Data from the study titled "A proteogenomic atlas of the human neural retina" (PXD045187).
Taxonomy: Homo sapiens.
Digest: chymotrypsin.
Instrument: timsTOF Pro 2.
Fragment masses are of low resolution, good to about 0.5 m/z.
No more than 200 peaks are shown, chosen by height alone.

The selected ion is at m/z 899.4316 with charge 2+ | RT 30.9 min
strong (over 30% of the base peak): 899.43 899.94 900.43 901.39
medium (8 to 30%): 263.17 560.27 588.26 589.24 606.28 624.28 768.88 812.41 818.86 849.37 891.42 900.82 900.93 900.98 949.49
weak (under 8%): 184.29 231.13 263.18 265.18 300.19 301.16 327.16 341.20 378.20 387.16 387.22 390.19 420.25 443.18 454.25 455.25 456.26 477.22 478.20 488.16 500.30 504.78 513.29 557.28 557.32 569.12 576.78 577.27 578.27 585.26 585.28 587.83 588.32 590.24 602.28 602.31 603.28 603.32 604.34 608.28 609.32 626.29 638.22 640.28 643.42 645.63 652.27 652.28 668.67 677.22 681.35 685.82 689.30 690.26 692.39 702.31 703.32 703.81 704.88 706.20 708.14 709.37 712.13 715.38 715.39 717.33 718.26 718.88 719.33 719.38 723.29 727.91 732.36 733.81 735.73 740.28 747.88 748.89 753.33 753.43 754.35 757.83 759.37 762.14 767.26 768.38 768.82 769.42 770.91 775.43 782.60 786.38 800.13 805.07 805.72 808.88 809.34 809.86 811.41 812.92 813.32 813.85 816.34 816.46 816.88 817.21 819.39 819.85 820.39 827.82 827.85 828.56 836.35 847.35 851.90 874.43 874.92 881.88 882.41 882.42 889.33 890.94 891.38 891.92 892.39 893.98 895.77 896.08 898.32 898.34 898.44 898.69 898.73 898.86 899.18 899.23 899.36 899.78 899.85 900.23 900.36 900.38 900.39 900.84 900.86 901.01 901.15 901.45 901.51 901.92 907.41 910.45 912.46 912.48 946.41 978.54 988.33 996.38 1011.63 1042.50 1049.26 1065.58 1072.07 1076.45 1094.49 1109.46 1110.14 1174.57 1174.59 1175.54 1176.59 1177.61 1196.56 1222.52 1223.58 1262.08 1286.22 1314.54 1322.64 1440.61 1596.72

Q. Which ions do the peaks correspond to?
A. 263.17 -> y2 +PF | 602.28 -> y6 | 715.38 -> y7 +L | 949.49 -> y9 +PH | 1174.57 -> y11 +PQ | 588.26 -> y11^2+ | 812.41 -> y15^2+ | 390.19 -> b4 | 477.22 -> b5 +S | 624.28 -> b6 +F | 849.37 -> b8 +PQ | 946.41 -> b9 +P | 1196.56 -> b11 +HL | 585.28 -> y6-NH3 | 606.28 -> b6-H2O | 703.32 -> b7-H2O

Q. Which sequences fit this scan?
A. SSQSSFPQPHLPGGQPF (confidence 0.99)

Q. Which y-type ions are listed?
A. y2, y6, y7, y9, y11 and y15.

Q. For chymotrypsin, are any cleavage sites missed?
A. No site was missed.

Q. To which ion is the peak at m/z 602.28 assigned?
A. m/z 602.28 corresponds to y6, i.e. the last 6 residues (PGGQPF), charge 1+.

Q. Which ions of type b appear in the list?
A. b4, b5, b6, b8, b9 and b11.